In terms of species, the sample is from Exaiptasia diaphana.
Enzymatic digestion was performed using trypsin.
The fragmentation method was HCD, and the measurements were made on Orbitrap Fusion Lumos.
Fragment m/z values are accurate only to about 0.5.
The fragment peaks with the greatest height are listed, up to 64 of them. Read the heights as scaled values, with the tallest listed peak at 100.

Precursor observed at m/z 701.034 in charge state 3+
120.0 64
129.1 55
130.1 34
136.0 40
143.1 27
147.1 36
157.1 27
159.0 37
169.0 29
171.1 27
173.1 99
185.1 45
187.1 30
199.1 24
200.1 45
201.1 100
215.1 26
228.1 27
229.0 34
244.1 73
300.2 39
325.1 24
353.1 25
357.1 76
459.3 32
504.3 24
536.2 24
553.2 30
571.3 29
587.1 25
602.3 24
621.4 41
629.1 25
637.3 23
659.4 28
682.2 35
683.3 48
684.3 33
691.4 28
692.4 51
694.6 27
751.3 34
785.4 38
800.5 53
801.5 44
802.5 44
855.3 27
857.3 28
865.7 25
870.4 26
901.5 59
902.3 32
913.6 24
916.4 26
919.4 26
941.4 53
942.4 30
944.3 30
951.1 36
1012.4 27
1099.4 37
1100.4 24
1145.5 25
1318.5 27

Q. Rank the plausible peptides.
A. SLVAQTIAAFSAASTDKYEK [99%]

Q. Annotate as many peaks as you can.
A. y1 = 147.1, y5 = 682.2, y7 = 870.4, y8 = 941.4, y9 = 1012.4, y10 = 1099.4, y12²⁺ = 659.4, y14²⁺ = 751.3, y17²⁺ = 901.5, y18²⁺ = 951.1, b2 = 201.1, b3 = 300.2, b9 = 855.3, b18²⁺ = 913.6, y1-H2O = 129.1, b4-H2O = 353.1, b11-H2O²⁺ = 536.2, a2 = 173.1, immonium F = 120.0, immonium Y = 136.0, y8 isotope = 942.4, y10 isotope = 1100.4